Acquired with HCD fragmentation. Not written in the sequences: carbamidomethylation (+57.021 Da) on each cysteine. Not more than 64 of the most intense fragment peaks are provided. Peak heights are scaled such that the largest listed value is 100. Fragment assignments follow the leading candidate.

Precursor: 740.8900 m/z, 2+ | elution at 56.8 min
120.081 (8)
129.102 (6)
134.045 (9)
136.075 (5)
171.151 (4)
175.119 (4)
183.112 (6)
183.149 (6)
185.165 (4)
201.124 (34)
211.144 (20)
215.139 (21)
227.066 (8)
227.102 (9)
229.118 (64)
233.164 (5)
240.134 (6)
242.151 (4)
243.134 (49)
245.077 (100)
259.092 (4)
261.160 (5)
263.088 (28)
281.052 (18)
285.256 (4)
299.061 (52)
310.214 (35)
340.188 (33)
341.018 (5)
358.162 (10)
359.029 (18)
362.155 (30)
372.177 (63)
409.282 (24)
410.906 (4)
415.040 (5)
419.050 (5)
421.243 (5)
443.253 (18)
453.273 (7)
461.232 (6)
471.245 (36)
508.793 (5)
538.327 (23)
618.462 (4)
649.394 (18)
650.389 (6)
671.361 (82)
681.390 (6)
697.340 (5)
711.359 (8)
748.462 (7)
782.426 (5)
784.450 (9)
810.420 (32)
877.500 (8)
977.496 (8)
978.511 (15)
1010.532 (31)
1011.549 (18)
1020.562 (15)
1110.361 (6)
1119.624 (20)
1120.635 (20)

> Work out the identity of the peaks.
* 134.045 = y1 +D
* 263.088 = y2 +E
* 362.155 = y3 +V
* 671.361 = y6 +PLV
* 784.450 = y7 +L
* 1010.532 = y9 +PE
* 243.134 = b2 +IE
* 372.177 = b3 +E
* 471.245 = b4 +V
* 697.340 = b6 +PE
* 810.420 = b7 +L
* 1020.562 = b9 +PL
* 1119.624 = b10 +V
* 245.077 = y2-H2O
* 215.139 = a2
* 443.253 = a4
* 782.426 = a7
* 183.149 = LP-CO internal
* 201.124 = EV-CO internal
* 211.144 = LP internal
* 227.102 = PE internal
* 229.118 = EV internal
* 259.092 = EE internal
* 310.214 = PLV internal
* 340.188 = PEL internal
* 358.162 = EEV internal
* 409.282 = PLVV internal
* 453.273 = ELPL internal
* 538.327 = PLVVE internal
* 649.394 = PELPLV internal
* 1120.635 = b10 isotope

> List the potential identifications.
1. IEEVPELPLVVED [secure, 99%]

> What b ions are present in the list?
b2, b3, b4, b6, b7, b9 and b10.